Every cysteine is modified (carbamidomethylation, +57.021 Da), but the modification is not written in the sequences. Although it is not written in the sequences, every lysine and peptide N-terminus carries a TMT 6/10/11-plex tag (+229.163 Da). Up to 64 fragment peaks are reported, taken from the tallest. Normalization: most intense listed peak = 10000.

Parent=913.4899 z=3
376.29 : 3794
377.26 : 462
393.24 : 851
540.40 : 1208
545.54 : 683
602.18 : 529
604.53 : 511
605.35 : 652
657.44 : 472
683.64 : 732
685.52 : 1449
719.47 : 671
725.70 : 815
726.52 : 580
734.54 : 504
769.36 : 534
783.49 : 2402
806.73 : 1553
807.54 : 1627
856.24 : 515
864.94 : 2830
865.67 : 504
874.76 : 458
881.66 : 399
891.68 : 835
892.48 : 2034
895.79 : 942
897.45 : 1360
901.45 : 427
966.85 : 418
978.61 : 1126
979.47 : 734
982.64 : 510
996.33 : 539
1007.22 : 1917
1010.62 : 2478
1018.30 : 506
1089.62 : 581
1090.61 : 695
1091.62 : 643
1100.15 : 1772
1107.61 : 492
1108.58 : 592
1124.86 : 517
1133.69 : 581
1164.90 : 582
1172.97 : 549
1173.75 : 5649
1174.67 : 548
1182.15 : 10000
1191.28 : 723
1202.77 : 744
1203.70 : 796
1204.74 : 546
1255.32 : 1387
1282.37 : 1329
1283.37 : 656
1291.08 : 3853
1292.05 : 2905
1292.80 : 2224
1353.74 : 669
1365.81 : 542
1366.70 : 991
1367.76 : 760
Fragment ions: {"y1": 376.29, "y3": 605.35, "y6": 892.48, "y9": 1173.75, "y14 2+": 864.94, "y16 2+": 978.61, "y17 2+": 1007.22, "y18 2+": 1100.15, "b1": 393.24, "b2": 540.40, "b5": 897.45, "b6": 1010.62, "b7": 1107.61, "b16 2+": 1018.30, "b18 2+": 1124.86, "b19 2+": 1182.15, "y13-H2O 2+": 807.54, "b7-H2O": 1089.62, "b7-NH3": 1090.61, "b4 or b11 2+": 783.49, "y1 M+1": 377.26, "y9 M+1": 1174.67}
Interpretation: YFWGNLPGMNRPLASTVNDK
Confidence: high
Lower-ranked matches: none
Modified residues: only the fixed ones
Elemental formula: C119[13C]8H194N30[15N]2O33S
Theoretical neutral mass: 2737.4416 Da
Precursor mass error: +2.3 ppm
Explained intensity: 54%
Bonds covered: 13 of 19
Taxon: Homo sapiens
Precursor neutral mass: 2737.448 Da

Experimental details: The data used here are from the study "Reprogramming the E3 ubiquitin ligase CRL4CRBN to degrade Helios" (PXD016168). Derived from Homo sapiens. Experimental condition: run type: fraction series; strain: Jurkat; material: cells; health: T-cell acute lymphoblastic leukemia cell line; time: 4 hours; tmt channels: vehicle (DMSO) x3, ALV1 1 µM, ALV2 1 µM; fraction: 16. The digesting enzyme was trypsin. These are CID spectra acquired on Orbitrap Fusion Lumos. Fragment m/z values are accurate only to about 0.5.